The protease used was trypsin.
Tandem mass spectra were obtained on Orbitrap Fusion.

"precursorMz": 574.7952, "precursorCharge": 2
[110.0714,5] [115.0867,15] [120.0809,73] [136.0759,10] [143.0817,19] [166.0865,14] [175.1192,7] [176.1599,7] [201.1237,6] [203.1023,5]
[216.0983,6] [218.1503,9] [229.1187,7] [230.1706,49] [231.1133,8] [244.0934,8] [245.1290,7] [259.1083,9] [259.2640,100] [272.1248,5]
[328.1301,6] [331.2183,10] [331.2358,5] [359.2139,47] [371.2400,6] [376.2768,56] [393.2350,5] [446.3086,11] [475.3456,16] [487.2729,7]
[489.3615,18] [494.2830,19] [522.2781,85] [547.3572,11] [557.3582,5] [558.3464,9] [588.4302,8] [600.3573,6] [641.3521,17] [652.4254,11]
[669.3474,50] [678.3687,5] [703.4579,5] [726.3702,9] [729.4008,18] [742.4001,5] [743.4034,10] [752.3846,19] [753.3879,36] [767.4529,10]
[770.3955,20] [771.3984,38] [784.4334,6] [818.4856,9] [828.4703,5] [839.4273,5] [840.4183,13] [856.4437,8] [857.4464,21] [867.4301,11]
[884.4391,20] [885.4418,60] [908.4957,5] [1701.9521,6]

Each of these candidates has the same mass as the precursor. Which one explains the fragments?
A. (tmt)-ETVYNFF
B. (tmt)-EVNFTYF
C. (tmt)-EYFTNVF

C, that is, (tmt)-EYFTNVF. Matched b and y ions stand at 2 for A, 2 for B and 6 for C.

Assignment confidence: very strong, 99%
Fragment assignments: 120.0809 imm. F, 136.0759 imm. Y, 166.0865 y1, 230.1706 whole tag, 331.2183 a1, 359.2139 b1, 494.2830 a2, 522.2781 b2, 641.3521 a3, 669.3474 b3, 742.4001 a4, 752.3846 b4-18, 770.3955 b4, 856.4437 a5, 884.4391 b5